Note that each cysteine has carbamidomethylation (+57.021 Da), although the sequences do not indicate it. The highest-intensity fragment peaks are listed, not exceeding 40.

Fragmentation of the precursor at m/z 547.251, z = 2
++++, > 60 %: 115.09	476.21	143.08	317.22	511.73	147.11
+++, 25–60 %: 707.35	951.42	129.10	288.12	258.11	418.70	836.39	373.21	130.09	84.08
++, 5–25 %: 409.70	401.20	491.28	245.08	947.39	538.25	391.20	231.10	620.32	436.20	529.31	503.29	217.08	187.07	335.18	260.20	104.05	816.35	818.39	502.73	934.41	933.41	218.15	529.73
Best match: AADESERGMK (0.99)
Chemical formula: C42H72N14O18S
Explained intensity: 78%
Cleavages seen: 9 of 9
Order not fixed by the main ion series: none
Identified fragments:
m/z 84.08: Imm-K-NH3
m/z 104.05: Imm-M
m/z 115.09: a2
m/z 129.10: y1-H2O
m/z 130.09: y1-NH3
m/z 143.08: b2
m/z 147.11: y1
m/z 187.07: int(AD)
m/z 217.08: int(ES)
m/z 245.08: int(DE)
m/z 258.11: b3
m/z 335.18: y3
m/z 409.70: y7-H2O 2+
m/z 418.70: y7 2+
m/z 476.21: y8 2+
m/z 491.28: y4
m/z 502.73: y9-H2O 2+
m/z 511.73: y9 2+
m/z 538.25: precursor-H2O 2+
m/z 620.32: y5
m/z 707.35: y6
m/z 816.35: b8
m/z 818.39: y7-H2O
m/z 836.39: y7
m/z 933.41: y8-H2O
m/z 934.41: y8-H2O isotope
m/z 947.39: b9
m/z 951.42: y8

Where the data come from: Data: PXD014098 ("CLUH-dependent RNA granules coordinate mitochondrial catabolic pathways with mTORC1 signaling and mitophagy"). Origin (species): Mus musculus. Sample conditions: material: primary hepatocytes; genotype: liver-specific Cluh knockout. Protease used: trypsin. Note that the data were acquired on Q Exactive with HCD fragmentation.